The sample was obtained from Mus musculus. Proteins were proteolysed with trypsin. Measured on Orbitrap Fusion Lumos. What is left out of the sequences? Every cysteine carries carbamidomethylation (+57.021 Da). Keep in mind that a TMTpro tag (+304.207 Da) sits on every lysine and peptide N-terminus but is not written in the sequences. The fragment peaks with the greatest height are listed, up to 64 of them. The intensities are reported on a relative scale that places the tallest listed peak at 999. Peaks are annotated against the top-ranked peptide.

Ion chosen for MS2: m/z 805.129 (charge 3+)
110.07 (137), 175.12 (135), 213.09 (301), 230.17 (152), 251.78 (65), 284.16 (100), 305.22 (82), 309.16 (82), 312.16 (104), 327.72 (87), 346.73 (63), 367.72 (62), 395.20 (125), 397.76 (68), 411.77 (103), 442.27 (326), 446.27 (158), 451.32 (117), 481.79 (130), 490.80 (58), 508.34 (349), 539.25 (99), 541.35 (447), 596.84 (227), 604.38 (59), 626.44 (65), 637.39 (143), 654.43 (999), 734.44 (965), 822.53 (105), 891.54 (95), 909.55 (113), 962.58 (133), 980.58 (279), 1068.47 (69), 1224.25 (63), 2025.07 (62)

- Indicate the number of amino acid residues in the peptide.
  Number of residues: 18.

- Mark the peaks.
  451.32 y1 +K, 508.34 y2 +G, 637.39 y3 +E, 734.44 y4 +P, 367.72 y4++, 442.27 b1 +H, 541.35 b2 +V, 654.43 b3 +L, 327.72 b3++, 411.77 b5++ +PA, 909.55 b6 +S, 980.58 b7 +A, 490.80 b7++, 596.84 b9++ +PD, 891.54 b6-H2O, 446.27 b6-H2O++, 962.58 b7-H2O, 481.79 b7-H2O++, 213.09 internal-PD, 312.16 internal-PDV, 539.25 internal-PASAPD, 110.07 imm. H, 305.22 cleaved tag

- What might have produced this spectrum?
  HVLPASAPDVTSSLPEGK
Probability correct: 0.99

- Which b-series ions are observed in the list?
  b1, b2, b3, b5, b6, b7 and b9.

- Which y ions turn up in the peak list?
  y1, y2, y3 and y4.

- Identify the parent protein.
  Myosin phosphatase Rho-interacting protein (Mprip, P97434), residues 480 to 497; it is shared, with other genes numbering 2.